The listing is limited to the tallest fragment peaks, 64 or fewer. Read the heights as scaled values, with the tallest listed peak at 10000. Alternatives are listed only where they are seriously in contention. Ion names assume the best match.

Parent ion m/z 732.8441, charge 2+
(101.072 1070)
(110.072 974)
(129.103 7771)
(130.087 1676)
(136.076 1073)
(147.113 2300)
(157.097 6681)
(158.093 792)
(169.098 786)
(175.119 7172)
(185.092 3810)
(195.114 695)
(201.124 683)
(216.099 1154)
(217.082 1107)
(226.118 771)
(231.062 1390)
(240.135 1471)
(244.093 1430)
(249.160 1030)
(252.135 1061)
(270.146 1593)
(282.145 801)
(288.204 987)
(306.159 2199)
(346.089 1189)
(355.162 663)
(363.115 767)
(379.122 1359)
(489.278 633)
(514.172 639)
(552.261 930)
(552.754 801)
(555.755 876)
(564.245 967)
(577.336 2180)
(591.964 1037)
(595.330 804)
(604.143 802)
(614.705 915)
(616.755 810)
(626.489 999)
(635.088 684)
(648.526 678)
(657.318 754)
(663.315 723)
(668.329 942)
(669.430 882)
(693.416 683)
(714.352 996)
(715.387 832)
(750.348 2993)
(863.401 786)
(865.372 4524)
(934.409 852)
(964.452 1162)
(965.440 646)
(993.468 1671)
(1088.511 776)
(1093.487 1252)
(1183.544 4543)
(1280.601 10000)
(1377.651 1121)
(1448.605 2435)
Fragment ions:
y1	147.11
y11	1183.54
y12	1280.60
y13	1377.65
b2	185.09
b3	282.15
y1-H2O	129.10
y1-NH3	130.09
a2	157.10
Peptide: SPPPESVDTPTSTK plus a sodium ion in place of a proton (+21.982 Da), site not determined (prob. 40%); else anything else (prob. 60%)

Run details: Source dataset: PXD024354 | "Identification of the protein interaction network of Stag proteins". Sampled organism(s): Homo sapiens. Conditions of this sample: strain: HCT116 RAD21-mAID-mClover OsTIR1; material: chromatin-bound protein immunoprecipitate. Digest: trypsin. Spectra from Q Exactive. Fragment m/z values are singly charged equivalents where a charge could be assigned, and as recorded otherwise.